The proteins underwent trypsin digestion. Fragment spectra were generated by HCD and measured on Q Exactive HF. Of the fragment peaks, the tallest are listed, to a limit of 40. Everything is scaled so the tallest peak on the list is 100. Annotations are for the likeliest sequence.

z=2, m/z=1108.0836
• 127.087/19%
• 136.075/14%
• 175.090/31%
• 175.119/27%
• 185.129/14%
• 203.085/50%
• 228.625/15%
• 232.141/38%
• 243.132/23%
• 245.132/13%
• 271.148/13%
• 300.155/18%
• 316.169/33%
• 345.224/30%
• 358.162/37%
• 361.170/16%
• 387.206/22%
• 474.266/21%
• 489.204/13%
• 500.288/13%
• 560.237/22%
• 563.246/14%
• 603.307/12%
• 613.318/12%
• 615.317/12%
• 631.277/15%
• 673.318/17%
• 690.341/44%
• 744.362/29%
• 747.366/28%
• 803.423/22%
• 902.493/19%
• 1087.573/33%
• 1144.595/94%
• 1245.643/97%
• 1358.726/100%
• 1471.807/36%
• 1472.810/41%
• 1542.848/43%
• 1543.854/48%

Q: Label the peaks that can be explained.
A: 175.119 -> y1 | 232.141 -> y2 | 345.224 -> y3 | 474.266 -> y4 | 603.307 -> y5 | 690.341 -> y6 | 803.423 -> y7 | 902.493 -> y8 | 1087.573 -> y10 | 1144.595 -> y11 | 1245.643 -> y12 | 1358.726 -> y13 | 1471.807 -> y14 | 1542.848 -> y15 | 203.085 -> b2 | 316.169 -> b3 | 560.237 -> b5 | 673.318 -> b6 | 744.362 -> b7 | 175.090 -> a2 | 185.129 -> internal IA | 243.132 -> internal LE | 245.132 -> internal ML | 300.155 -> internal DIA | 358.162 -> internal LED | 489.204 -> internal MLED | 1472.810 -> y14 isotope | 1543.854 -> y15 isotope

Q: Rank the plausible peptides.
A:
#1 AMLEDIAILTGGQVISEELGR (99%)

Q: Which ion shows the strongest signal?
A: At m/z 1358.726: y13, corresponding to the last 13 residues (LTGGQVISEELGR), charge 1+.